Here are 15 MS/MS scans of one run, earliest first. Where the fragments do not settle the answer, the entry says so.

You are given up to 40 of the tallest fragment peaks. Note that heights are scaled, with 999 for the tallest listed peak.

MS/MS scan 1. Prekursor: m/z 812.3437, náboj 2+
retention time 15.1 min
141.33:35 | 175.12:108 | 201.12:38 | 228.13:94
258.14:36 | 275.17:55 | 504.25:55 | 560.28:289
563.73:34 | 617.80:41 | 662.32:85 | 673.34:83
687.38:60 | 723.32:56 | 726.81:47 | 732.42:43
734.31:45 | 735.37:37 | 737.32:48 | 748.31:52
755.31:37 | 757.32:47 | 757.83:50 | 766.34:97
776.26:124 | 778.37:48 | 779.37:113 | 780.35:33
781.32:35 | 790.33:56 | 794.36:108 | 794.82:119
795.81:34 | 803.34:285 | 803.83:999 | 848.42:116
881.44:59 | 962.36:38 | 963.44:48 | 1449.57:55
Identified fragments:
175.12,y1
258.14,int SVA
504.25,y5
560.28,y11^2+
617.80,y12^2+
662.32,y7
776.26,b7
803.34,precursor-18^2+
803.83,precursor-17^2+
848.42,y9
962.36,b9
963.44,y10
1449.57,b15
Proposed peptide: N(deam)GGC(cam)DRDSVASGTGNR
How sure: 0.45

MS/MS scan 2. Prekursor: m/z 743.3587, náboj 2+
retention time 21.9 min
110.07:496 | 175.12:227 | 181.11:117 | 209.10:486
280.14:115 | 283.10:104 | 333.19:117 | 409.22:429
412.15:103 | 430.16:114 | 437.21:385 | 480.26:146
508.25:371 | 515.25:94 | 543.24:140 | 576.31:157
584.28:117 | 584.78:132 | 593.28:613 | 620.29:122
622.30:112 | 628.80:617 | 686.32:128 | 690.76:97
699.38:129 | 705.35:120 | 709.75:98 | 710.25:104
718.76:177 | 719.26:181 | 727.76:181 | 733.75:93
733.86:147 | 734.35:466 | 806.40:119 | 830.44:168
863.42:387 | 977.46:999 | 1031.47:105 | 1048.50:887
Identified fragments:
110.07,imm H
175.12,y1
181.11,int AH-28
209.10,int AH
280.14,int AHA
333.19,y3
409.22,a4
437.21,b4
508.25,b5
576.31,y6
584.28,y12-18^2+
584.78,y12-18^2+ 13C
593.28,y12^2+
620.29,y13-17^2+
622.30,b6
628.80,y13^2+
686.32,y14^2+
705.35,y7
733.86,precursor-18^2+
734.35,precursor-18^2+ 13C
806.40,y8
863.42,y9
977.46,y10
1031.47,y11-17
1048.50,y11
Proposed peptide: LDAHANGTESGVASR via the M+1 peak
How sure: 0.99
Modified residues: none; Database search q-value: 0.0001

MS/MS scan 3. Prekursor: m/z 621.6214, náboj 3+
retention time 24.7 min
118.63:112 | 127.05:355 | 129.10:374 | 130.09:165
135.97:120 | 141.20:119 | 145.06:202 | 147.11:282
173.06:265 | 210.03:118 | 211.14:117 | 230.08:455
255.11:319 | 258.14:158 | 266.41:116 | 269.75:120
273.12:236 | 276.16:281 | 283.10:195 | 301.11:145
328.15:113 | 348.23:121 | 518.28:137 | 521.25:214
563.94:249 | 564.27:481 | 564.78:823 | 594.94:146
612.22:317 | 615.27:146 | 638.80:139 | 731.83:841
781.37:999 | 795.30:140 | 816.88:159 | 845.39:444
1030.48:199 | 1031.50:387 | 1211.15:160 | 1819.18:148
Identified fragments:
129.10,y1-18
130.09,y1-17
145.06,a2
147.11,y1
173.06,b2
230.08,b3
258.14,y2-18
273.12,a4
276.16,y2
283.10,b4-18
301.11,b4
518.28,y4
563.94,y15^3+
564.27,y15^3+ 13C
615.27,b12^2+
638.80,y10^2+
731.83,y12^2+
781.37,y13^2+
816.88,y14^2+
845.39,y15^2+
Proposed peptide: GDGAVADRKDDEDLEEK via the M+1 peak
How sure: 0.99
Modified residues: none; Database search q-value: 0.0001

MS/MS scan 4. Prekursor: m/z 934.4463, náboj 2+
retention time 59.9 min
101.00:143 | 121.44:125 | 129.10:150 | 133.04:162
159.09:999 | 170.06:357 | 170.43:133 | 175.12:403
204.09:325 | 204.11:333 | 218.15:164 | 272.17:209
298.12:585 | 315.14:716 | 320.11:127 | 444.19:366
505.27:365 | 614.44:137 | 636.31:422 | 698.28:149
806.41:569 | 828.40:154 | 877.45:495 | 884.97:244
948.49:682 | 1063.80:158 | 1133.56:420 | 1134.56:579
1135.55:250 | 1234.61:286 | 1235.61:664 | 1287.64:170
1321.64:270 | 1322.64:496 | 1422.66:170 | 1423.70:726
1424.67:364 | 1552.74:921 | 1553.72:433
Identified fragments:
159.09,imm W
175.12,y1
298.12,b2-17
315.14,b2
444.19,b3
505.27,y4
636.31,y5
806.41,y7
877.45,y8
948.49,y9
1134.56,y11
1235.61,y12
1322.64,y13
1423.70,y14
1552.74,y15
Proposed peptide: WQETSTGQ(deam)AAGIMTTQR via the M+1 peak
How sure: 0.45
Runners-up: WQETSTGQAAGIMTTQR via the M+2 peak (0.45)

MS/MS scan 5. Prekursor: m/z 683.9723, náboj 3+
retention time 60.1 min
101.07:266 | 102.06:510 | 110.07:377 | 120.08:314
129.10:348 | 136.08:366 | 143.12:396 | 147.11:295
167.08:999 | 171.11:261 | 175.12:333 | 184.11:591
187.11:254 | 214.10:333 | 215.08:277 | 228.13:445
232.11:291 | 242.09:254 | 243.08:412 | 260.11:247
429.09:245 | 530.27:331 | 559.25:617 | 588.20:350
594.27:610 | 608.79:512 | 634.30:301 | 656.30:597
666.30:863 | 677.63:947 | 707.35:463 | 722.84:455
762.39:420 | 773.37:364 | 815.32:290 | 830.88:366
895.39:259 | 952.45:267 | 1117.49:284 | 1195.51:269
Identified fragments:
101.07,a1
102.06,imm E
110.07,imm H
175.12,y1
232.11,a2
242.09,b2-18
243.08,b2-17
260.11,b2
530.27,y5-64
559.25,y10^2+
588.20,b5-17
594.27,y5
608.79,y11^2+
634.30,y12-64^2+
666.30,y12^2+
677.63,precursor-18^3+
707.35,y6
722.84,y13^2+
773.37,y14^2+
815.32,b7-18
830.88,y15^2+
895.39,y16^2+
952.45,y9-64
1117.49,y10
Proposed peptide: QMEDTLDVTDGHITNM(ox)GR via the M+1 peak
How sure: 0.99
Modified residues: oxidation on M16; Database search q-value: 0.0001

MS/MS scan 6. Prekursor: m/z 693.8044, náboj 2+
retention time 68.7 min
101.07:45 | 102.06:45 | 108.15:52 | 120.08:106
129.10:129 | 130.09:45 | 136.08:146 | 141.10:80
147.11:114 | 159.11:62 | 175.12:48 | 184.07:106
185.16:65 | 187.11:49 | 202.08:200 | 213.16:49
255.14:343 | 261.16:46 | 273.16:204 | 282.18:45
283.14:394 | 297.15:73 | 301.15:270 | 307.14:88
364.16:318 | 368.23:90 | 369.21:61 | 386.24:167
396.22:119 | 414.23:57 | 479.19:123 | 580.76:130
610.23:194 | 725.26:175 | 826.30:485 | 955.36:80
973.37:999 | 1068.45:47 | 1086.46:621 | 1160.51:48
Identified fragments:
120.08,imm F
129.10,y1-18
130.09,y1-17
147.11,y1
159.11,int SV-28
184.07,b3-18
185.16,int VL-28
187.11,int SV
202.08,b3
213.16,int VL
261.16,int LF
273.16,a4
283.14,b4-18
301.15,b4
307.14,y2
364.16,y3
386.24,a5
396.22,b5-18
414.23,b5
479.19,y4
610.23,y5
725.26,y6
826.30,y7
955.36,y8-18
973.37,y8
1068.45,y9-18
1086.46,y9
Proposed peptide: GGSVLFTDMDGC(cam)K
How sure: 0.99
Modified residues: carbamidomethylation on C12; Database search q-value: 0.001

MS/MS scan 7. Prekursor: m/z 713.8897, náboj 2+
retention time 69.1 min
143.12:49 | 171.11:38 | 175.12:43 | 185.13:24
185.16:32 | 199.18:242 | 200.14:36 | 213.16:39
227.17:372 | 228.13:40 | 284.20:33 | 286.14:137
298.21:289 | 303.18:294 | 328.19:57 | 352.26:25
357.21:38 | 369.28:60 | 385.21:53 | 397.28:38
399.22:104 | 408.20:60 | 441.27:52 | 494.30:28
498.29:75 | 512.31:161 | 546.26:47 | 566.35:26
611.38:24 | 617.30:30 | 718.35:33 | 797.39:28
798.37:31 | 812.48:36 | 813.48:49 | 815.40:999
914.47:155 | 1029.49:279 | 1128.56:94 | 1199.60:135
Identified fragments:
143.12,int AV-28
171.11,int AV
175.12,y1
185.13,int LA
199.18,a2
227.17,b2
284.20,int LAV
286.14,int AVD
298.21,b3
303.18,y2
369.28,a4
385.21,int AVDV
397.28,b4
399.22,int LAVD
408.20,y8^2+
494.30,b5-18
512.31,b5
546.26,y5
611.38,b6
617.30,y6
718.35,y7
797.39,y8-18
798.37,y8-17
815.40,y8
914.47,y9
1029.49,y10
1128.56,y11
1199.60,y12
Proposed peptide: LLAVDVPTAGADQR via the M+1 peak
How sure: 0.99
Modified residues: none; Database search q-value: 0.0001

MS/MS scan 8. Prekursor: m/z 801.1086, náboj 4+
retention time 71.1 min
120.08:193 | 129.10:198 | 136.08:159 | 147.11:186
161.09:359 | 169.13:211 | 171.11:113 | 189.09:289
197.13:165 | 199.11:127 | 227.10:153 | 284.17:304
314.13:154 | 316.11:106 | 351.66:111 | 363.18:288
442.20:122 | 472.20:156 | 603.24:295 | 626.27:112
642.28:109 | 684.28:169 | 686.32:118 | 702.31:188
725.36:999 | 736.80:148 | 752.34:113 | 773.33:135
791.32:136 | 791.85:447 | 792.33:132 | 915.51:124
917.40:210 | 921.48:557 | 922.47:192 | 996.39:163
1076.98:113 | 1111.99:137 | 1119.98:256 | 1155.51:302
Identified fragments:
120.08,imm F
129.10,y1-18
147.11,y1
161.09,a2
169.13,int VP-28
171.11,int VA
189.09,b2
197.13,int VP
199.11,int PE-28
227.10,int PE
284.17,y2
314.13,int SPE
363.18,y6^2+
472.20,int PESSA
642.28,b7-18
725.36,y6
791.32,b8
917.40,y16^2+
921.48,y8
1119.98,y20^2+
1155.51,y21^2+
Proposed peptide: TSPESSAMVASGNFSMDNHNDVPVPQTDHK via the M+2 peak
How sure: 0.90
Modified residues: none; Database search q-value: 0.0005

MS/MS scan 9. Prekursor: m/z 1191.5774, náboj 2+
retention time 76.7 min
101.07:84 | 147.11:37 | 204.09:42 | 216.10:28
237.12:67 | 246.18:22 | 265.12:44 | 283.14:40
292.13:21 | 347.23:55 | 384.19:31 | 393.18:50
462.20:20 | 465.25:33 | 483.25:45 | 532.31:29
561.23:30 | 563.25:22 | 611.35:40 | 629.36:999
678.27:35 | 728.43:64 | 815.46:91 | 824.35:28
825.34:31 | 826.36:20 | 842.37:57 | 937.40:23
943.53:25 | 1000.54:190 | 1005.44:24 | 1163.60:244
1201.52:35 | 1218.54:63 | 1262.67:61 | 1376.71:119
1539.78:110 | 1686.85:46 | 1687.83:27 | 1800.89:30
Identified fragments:
101.07,imm Q
147.11,y1
216.10,int QS
237.12,a2
246.18,y2
265.12,b2
283.14,int PGQ
292.13,int YQ
347.23,y3
384.19,int PGQT
393.18,b3
462.20,b4-18
483.25,int PGQTV
532.31,y5
563.25,b5-18
611.35,y6-18
629.36,y6
678.27,b6-17
728.43,y7
815.46,y8
824.35,b7-18
825.34,b7-17
842.37,b7
943.53,y9
1000.54,y10
1005.44,b8
1163.60,y11
1201.52,b10-17
1218.54,b10
1262.67,y12
1376.71,y13
1539.78,y14
1686.85,y15
1800.89,y16
Proposed peptide: TYQSTNFYNVYGQSVPGQTVK via the M+1 peak
How sure: 0.99
Modified residues: none; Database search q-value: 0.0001

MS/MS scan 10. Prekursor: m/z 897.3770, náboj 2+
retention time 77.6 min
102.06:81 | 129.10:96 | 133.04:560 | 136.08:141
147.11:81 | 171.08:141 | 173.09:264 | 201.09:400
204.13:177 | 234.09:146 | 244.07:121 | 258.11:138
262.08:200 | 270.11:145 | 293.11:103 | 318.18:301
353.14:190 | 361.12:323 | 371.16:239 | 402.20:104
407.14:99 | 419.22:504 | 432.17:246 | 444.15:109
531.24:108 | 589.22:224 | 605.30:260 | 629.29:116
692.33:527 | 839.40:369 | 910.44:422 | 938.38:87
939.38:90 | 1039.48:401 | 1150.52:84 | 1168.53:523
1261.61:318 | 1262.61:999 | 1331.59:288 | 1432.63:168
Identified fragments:
102.06,imm E
129.10,y1-18
133.04,imm C(cam)
136.08,imm Y
147.11,y1
173.09,a2
201.09,b2
204.13,y2
234.09,int C(cam)T-28
244.07,int C(cam)T-18
262.08,int C(cam)T
293.11,int YE
318.18,y3
361.12,b3
402.20,y4-17
419.22,y4
444.15,b4-18
605.30,y5
692.33,y6
839.40,y7
910.44,y8
1039.48,y9
1150.52,y10-18
1168.53,y10
1331.59,y11
1432.63,y12
Proposed peptide: AEC(cam)TYEEAFSWTNGK via the M+1 peak
How sure: 0.99
Modified residues: carbamidomethylation on C3; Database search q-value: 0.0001

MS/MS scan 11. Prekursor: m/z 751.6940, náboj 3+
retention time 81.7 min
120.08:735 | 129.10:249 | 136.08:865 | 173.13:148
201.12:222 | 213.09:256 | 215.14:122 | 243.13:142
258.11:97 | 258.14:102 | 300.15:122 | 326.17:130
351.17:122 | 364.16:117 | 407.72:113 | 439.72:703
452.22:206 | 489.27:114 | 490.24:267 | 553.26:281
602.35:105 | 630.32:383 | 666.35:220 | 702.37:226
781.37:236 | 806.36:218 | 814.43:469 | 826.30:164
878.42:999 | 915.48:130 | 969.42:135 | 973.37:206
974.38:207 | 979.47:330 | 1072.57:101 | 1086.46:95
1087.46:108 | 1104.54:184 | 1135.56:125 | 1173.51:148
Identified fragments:
120.08,imm F
129.10,y1-18
136.08,imm Y
173.13,a2
201.12,b2
213.09,int PD
215.14,int IT
258.11,int QE
258.14,int GVT
326.17,int PDI
351.17,y3
407.72,y8-64^2+
439.72,y8^2+
452.22,y4
489.27,y5-64
490.24,y9^2+
553.26,y5
602.35,y6-64
666.35,y6
781.37,y7
806.36,b8
814.43,y8-64
878.42,y8
915.48,y9-64
969.42,b9
979.47,y9
1135.56,y11
1173.51,b11
Proposed peptide: ISYGGAQEYFGVTPDITTM(ox)GK via the M+2 peak
How sure: 0.99
Modified residues: oxidation on M19; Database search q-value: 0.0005

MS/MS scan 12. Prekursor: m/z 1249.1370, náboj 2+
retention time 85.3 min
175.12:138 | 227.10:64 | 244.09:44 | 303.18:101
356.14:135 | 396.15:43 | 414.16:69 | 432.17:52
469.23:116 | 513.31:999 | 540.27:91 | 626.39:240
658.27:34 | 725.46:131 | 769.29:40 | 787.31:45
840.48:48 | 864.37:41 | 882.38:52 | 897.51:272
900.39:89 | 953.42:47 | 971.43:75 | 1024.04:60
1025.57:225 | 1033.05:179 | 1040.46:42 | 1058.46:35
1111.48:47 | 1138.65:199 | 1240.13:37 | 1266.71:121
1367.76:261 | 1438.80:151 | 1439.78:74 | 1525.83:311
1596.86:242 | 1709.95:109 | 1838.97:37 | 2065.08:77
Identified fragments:
175.12,y1
227.10,int PE
244.09,b3
303.18,y2
356.14,int PEE
414.16,b5-18
432.17,b5
469.23,int PEEL
513.31,y4
540.27,int PEELA
626.39,y5
658.27,b7
725.46,y6
787.31,b8
840.48,y7
882.38,b9-18
897.51,y8
900.39,b9
953.42,b10-18
971.43,b10
1024.04,y19-18^2+
1025.57,y9
1033.05,y19^2+
1040.46,b11-18
1058.46,b11
1111.48,b12-18
1138.65,y10
1266.71,y11
1367.76,y12
1438.80,y13
1525.83,y14
1596.86,y15
1709.95,y16
2065.08,y19
Proposed peptide: AGDSTPEELASATQLQGDVLPIQR via the M+1 peak
How sure: 0.99
Modified residues: none; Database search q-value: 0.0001

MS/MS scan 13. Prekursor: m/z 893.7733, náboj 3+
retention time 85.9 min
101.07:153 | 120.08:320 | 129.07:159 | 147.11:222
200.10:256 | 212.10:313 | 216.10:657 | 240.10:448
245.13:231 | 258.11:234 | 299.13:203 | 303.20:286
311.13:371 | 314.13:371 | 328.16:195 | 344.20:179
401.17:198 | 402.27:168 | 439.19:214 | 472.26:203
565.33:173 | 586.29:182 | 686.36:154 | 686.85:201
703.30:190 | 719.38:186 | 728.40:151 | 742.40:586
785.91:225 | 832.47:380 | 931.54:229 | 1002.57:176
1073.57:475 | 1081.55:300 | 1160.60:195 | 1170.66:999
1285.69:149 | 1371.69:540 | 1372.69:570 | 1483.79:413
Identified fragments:
101.07,imm Q
120.08,imm F
147.11,y1
240.10,b2-18
258.11,b2
299.13,int PNS
303.20,y3
311.13,b3-18
328.16,int QAQ
344.20,int PFV
402.27,y4
439.19,b4-18
472.26,int PFVQ
565.33,y5
703.30,b6-18
728.40,y6
1073.57,y9
1160.60,y10
1371.69,y12
1372.69,y12 13C
Proposed peptide: EQAQYTPFVQNPNSPTFYYVGVK via the M+2 peak
How sure: 0.90
Modified residues: none; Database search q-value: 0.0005

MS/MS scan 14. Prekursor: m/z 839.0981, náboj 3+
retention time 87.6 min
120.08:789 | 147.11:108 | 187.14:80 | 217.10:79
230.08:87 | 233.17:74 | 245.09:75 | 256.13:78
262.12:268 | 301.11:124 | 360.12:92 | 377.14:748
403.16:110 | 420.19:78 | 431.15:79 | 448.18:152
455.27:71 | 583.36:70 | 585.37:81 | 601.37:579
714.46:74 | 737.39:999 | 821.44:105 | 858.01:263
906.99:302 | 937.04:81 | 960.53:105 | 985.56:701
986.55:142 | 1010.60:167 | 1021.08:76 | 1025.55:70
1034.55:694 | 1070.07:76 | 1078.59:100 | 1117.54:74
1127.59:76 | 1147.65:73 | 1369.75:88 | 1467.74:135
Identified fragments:
120.08,imm F
147.11,y1
230.08,int ND
245.09,b2-17
256.13,int APS
262.12,b2
301.11,int NDA
360.12,b3-17
377.14,b3
420.19,a4
431.15,b4-17
448.18,b4
455.27,int LPPF
601.37,y5
714.46,y6
858.01,y16-98^2+
906.99,y16^2+
937.04,y18-98^2+
985.56,y19-98^2+
1010.60,y9
1021.08,y20-98^2+
1025.55,y19-18^2+
1034.55,y19^2+
1070.07,y20^2+
1078.59,y21-98^2+
1127.59,y21^2+
Proposed peptide: FNDAPSAPSVRPVS(ph)PAQLPPFLK
How sure: 0.75
Runners-up: FNDAPSAPS(ph)VRPVSPAQLPPFLK (0.05)

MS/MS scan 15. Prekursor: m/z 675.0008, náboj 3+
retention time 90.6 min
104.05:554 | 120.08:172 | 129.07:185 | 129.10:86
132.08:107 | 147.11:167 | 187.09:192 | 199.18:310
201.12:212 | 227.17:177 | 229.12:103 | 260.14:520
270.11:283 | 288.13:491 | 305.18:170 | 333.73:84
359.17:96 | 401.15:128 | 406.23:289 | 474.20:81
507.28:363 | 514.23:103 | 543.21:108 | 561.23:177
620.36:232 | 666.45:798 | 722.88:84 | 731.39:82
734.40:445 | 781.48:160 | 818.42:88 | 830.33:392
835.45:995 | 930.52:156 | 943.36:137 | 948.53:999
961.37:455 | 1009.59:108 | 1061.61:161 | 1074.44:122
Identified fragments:
104.05,imm M
129.10,y1-18
147.11,y1
199.18,int IL-28
227.17,int IL
260.14,a2
270.11,int PGD
288.13,b2
305.18,y3
359.17,b3
401.15,int PGDM
406.23,y4
474.20,b4
507.28,y5
514.23,int PGDMI
561.23,b5
620.36,y6
734.40,y7
818.42,y8-17
830.33,b8
835.45,y8
930.52,y9-18
943.36,b9-18
948.53,y9
961.37,b9
1061.61,y10
1074.44,b10
Proposed peptide: TWADSPGDMILTNLTTGTK via the M+1 peak
How sure: 0.99
Modified residues: none; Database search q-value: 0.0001

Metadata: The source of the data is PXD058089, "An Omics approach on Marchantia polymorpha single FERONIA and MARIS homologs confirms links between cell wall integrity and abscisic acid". Organism of origin: Marchantia polymorpha. enzyme=trypsin. Mass spectrometer: Q Exactive Plus. Fragmentation method: HCD.